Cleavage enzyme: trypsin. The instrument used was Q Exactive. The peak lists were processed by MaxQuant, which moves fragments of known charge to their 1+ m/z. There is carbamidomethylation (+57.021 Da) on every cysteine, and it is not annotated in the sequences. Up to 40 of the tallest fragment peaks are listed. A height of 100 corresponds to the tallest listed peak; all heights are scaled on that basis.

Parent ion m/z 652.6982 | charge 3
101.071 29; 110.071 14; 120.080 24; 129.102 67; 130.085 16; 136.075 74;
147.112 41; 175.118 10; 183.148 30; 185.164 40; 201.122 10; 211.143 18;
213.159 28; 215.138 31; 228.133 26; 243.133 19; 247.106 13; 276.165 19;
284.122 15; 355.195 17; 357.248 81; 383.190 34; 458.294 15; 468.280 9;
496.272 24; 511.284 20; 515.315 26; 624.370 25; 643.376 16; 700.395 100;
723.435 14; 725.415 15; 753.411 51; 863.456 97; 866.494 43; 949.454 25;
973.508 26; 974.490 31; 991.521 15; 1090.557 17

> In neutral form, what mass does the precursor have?
The neutral mass is 1955.073 Da, from (m/z − 1.00728) × 3.

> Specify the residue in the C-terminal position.
K (lysine).

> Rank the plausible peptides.
IEKPEGVIVQYGGQTPLK - 99%

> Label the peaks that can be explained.
147.112 y1 | 357.248 y3 | 458.294 y4 | 643.376 y6 | 700.395 y7 | 863.456 y8 | 991.521 y9 | 243.133 b2 | 468.280 b4 | 753.411 b7 | 866.494 b8 | 129.102 y1-H2O | 130.085 y1-NH3 | 973.508 y9-H2O | 974.490 y9-NH3 | 215.138 a2 | 725.415 a7 | 183.148 int. PL-CO | 185.164 int. VI-CO | 211.143 int. PL | 213.159 int. VI | 228.133 int. VQ | 284.122 int. PEG | 355.195 int. EKP | 383.190 int. PEGV | 496.272 int. PEGVI | 101.071 imm Q | 136.075 imm Y

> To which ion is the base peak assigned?
The m/z 700.395 peak is y7, meaning the last 7 residues (GGQTPLK), charge 1+.

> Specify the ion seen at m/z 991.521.
The signal at m/z 991.521 corresponds to y9, namely the last 9 residues (QYGGQTPLK), charge 1+.

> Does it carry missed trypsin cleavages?
There are none.

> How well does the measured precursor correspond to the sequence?
The deviation from the calculated m/z of 652.6982 is 0.0 ppm.